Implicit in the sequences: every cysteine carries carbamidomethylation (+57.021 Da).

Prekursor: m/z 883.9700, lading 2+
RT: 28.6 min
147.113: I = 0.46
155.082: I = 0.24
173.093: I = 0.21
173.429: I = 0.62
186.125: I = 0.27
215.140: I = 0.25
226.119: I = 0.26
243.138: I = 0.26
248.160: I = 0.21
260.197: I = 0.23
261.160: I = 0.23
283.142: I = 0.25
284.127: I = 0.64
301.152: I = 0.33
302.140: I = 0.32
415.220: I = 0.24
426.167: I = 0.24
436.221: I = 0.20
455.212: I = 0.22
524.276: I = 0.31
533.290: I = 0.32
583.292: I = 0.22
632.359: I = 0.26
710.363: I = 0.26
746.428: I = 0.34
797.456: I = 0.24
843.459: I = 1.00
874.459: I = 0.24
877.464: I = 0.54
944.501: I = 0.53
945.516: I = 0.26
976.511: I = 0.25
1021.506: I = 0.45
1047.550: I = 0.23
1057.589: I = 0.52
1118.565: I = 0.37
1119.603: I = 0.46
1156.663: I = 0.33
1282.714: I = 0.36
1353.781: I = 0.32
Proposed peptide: GKDYFVITPNVGVETK (confident, 99%)
Mods: none
Error: +0.2 ppm
Explained intensity: 46%
Cleavages seen: 10 of 15
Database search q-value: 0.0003
Source protein: Outer membrane autotransporter barrel domain protein (HMPREF0397_1639, D5REK4)
Position in protein: 3351-3366
Interpreted peaks: {"y1": 147.113, "b2": 186.125, "int. IT": 215.140, "y2": 248.160, "b3-H2O": 283.142, "b3-NH3": 284.127, "b3": 301.152, "int. DYF": 426.167, "y5": 533.290, "y6": 632.359, "b6": 710.363, "y8": 843.459, "y9": 944.501, "y10": 1057.589, "b10-NH3": 1118.565, "y11": 1156.663}

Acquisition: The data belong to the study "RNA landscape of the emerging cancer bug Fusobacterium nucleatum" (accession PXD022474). The sample originates from Fusobacterium nucleatum subsp. nucleatum ATCC 23726. Conditions of this sample: strain: ATCC 23726. The sample was digested using trypsin. Fragmentation was carried out by HCD, with Orbitrap Fusion as the instrument.